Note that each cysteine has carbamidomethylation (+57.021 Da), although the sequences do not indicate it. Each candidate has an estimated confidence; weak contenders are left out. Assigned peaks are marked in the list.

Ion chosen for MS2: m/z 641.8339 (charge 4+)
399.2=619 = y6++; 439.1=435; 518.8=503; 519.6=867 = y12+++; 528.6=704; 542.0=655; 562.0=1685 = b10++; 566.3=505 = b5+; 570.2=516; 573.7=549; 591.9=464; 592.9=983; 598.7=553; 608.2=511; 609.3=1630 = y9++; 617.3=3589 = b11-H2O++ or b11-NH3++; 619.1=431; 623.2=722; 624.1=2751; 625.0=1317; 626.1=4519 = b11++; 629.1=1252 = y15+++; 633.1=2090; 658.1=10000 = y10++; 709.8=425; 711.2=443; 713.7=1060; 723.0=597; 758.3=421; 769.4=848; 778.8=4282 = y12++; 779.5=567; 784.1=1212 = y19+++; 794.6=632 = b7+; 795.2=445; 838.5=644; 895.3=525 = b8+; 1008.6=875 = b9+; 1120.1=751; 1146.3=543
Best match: DVTIHDITLNQPAYWCLHIVR
How sure: confident, 99%
Modified residues: only the fixed ones
Mass error: +2.3 ppm
Intensity explained: 62%
Backbone bonds with an ion: 10 of 20
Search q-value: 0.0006
Protein: Os09g0487600 protein (Os09g0487600, A0A0P0XNS4)
Residues: 169-189
Residues the ladder does not order: D1-V2, T3-H5, A13-W15, C16-R21

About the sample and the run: The sample was sourced from Oryza sativa. Experimental condition: material: undifferentiated cultured cells; extract: tryptic digest; fraction: IEF fraction 4. The protease used was trypsin. Instrument = LTQ Orbitrap. Fragment tolerance: 0.5 m/z.